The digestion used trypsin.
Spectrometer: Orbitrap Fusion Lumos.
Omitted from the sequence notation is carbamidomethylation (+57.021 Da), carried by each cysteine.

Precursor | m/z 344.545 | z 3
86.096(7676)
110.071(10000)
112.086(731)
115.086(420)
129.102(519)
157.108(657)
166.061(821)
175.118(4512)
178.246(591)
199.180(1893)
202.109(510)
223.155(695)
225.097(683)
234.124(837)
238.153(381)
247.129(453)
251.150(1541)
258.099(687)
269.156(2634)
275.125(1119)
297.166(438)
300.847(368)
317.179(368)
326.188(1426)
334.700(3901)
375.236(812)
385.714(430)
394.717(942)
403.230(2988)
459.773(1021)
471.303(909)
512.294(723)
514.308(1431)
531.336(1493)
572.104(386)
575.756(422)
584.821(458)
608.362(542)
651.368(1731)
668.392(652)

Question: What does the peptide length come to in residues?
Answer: 8 residues in total.

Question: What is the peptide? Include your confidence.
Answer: {"LLHHSIRR": "firm"}

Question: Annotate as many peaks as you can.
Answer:
ion	m/z
y1	175.118
y4	531.336
y5	668.392
y5^2	334.700
y6^2	403.230
y6^3	269.156
y7^2	459.773
b4^2	251.150
y1-H2O	157.108
y4-NH3	514.308
y5-NH3	651.368
y5-NH3^2	326.188
y6-NH3^2	394.717
a2	199.180
int. HS	225.097
int. HH-CO	247.129
int. HH	275.125
L/I immonium	86.096
H immonium	110.071
R-NH3 immonium	112.086